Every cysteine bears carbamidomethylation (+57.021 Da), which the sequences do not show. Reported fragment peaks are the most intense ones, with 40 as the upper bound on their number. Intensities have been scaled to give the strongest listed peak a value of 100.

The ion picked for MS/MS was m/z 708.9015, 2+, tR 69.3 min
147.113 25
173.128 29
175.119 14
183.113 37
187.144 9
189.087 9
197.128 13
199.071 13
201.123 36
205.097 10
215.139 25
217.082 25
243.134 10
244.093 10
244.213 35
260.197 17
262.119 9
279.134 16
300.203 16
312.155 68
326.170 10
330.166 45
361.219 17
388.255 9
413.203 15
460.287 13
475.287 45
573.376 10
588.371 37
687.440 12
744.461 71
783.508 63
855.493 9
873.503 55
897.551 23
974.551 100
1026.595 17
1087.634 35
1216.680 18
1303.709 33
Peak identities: 974.55 y9 | 744.46 y7 | 312.16 b3-H2O | 873.50 y8 | 330.17 b3 | 475.29 y4 | 183.11 b2-H2O | 588.37 y5 | 201.12 b2 | 1087.63 y10 | 1303.71 y12 | 173.13 a2 | 147.11 y1 | 217.08 internal SE | 215.14 internal LT | 1216.68 y11 | 260.20 y2 | 199.07 internal SE-H2O | 197.13 internal LT-H2O | 687.44 y6 | 243.13 internal EL | 189.09 internal SE-CO | 855.49 y8-H2O | 388.26 y3 | 187.14 internal LT-CO
Suggested sequence: ISELTEGVLSQLK, high
Calculated monoisotopic mass: 1415.7872 Da
Matched intensity: 74%
Bond coverage: 12 of 12
Protein match: MMS19 nucleotide excision repair protein (EHI_129310, C4M9W4)
Residues: 575-587
Taxon: Entamoeba histolytica
Measured neutral mass: 1415.788 Da

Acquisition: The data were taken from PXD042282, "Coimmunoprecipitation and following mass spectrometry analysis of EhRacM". Source organism: Entamoeba histolytica HM-1:IMSS. Sample conditions: strain: HM-1:IMSS; material: trophozoites; genotype: empty vector (pEhEx-HA mock); treatment: DSP crosslinking; medium: BIS medium; extract: anti-HA co-immunoprecipitation eluate. Protein cleavage by trypsin. Spectrometer: Orbitrap Fusion Lumos.